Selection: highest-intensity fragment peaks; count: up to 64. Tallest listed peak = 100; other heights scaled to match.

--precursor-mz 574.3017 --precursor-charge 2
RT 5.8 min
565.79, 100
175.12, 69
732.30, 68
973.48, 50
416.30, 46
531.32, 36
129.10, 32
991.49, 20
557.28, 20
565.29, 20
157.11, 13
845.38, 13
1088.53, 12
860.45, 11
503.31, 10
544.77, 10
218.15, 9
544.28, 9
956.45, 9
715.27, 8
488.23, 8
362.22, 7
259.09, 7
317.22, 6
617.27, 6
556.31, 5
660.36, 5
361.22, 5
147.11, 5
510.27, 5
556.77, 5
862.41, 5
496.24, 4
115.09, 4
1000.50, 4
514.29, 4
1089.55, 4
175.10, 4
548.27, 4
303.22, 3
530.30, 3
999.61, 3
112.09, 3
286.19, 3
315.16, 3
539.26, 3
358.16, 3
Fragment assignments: y1 (175.12), y2 (303.22), y3 (416.30), y4 (531.32), y5 (660.36), y7 (860.45), y8 (991.49), y8++ (496.24), b4 (488.23), b5 (617.27), b6 (732.30), b7 (845.38), b8 (973.48), y1-H2O (157.11), y2-NH3 (286.19), b6-NH3 (715.27), b8-NH3 (956.45), precursor-H2O++ (565.29), precursor-NH3++ (565.79), int(EE) (259.09), int(EDL) (358.16), immonium R-NH3 (112.09)
Likeliest peptide: RMAEEDLKR - firm
PTMs: none; Formula: C46H82N16O16S; Calculated monoisotopic mass: 1146.5815 Da; Error: +6.4 ppm; From protein: GDP-mannose 4,6-dehydratase (gmd, A0A8S0WKS7); Protein positions: 325-333; Protein's organism: Acididesulfobacillus acetoxydans

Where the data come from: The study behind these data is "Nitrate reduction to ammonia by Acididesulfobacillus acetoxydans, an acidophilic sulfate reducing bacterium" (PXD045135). Material from Acididesulfobacillus acetoxydans was analysed. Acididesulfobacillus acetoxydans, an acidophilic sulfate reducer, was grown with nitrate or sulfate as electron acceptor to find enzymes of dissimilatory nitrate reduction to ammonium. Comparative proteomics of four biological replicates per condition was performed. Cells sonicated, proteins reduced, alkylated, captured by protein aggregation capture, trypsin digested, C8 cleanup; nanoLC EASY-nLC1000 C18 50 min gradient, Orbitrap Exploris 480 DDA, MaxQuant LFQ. Recorded for this sample: strain: DSM 29876; material: cells; medium: anoxic basal medium with glycerol and yeast extract; time: mid-exponential phase; treatment: nitrate as electron acceptor (20 mM nitrate). The protease used was trypsin. The measurements used Orbitrap Exploris 480 as the mass spectrometer and HCD for fragmentation.